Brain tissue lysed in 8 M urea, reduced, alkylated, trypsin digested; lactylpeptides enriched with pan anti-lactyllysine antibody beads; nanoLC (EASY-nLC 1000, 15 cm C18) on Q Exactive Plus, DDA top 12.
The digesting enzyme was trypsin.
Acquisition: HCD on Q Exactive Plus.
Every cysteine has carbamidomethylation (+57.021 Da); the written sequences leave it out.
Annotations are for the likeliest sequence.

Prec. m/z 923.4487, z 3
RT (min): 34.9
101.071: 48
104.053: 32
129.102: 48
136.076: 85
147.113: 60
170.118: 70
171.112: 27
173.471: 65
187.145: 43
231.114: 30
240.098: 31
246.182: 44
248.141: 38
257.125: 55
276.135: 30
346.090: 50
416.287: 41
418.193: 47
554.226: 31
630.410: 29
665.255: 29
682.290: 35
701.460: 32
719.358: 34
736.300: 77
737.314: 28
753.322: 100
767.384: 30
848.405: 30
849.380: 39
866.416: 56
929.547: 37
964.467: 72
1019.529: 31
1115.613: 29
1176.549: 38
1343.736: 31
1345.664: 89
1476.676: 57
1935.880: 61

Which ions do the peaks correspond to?
a1 101.071; immonium M 104.053; y1-H2O 129.102; immonium Y 136.076; y1 147.113; AV internal 171.112; y2 246.182; a2 248.141; QQ internal 257.125; b2 276.135; DDD internal 346.090; y4 416.287; b4 554.226; y5 630.410; b5-NH3 665.255; b5 682.290; y6 701.460; b6-NH3 736.300; b6 753.322; b7-H2O 848.405; b7-NH3 849.380; b7 866.416; y8 929.547; y10 1115.613; b10-NH3 1176.549; y12 1345.664; y13 1476.676

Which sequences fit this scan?
QFYDQALQQAVMDDDANNAK(hib)AVVK (good)